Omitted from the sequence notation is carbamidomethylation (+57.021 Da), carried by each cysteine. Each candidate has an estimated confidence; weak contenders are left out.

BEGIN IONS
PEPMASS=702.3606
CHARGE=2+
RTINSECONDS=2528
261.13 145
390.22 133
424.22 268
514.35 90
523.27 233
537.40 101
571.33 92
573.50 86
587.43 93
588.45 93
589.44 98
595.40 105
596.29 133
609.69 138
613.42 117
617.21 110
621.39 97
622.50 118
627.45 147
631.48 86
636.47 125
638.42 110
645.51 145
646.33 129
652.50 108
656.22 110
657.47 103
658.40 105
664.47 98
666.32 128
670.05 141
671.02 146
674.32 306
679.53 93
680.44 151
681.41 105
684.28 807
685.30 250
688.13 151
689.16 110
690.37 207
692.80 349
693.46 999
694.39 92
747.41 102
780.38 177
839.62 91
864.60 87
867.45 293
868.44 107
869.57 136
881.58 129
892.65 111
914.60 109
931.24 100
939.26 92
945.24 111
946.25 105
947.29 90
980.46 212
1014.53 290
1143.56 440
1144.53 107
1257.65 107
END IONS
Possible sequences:
1) IFEFSSGIVYNK - high
Mods: none
Molecular formula: C67H98N14O19
Precursor error: -4.7 ppm
Explained intensity: 28%
Bond coverage: 8 of 11
Neutral mass: 1402.707 Da
Specificity: one end was not made by the enzyme
Assigned peaks:
261.13,y2 or b2
390.22,b3
424.22,y3
523.27,y4
537.40,b4
596.29,a5
636.47,y5
780.38,y7
867.45,y8
868.44,y8 13C
881.58,b8
980.46,b9
1014.53,y9
1143.56,y10
1144.53,y10 13C
1257.65,b11

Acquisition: The sample: run type: standard; material: synthetic tryptic peptide pool. Mass spectrometer: Orbitrap Fusion ETD. Fragmentation method: CID. The fragment scans are low resolution (about ±0.5 m/z). Origin: chemical peptide synthesis.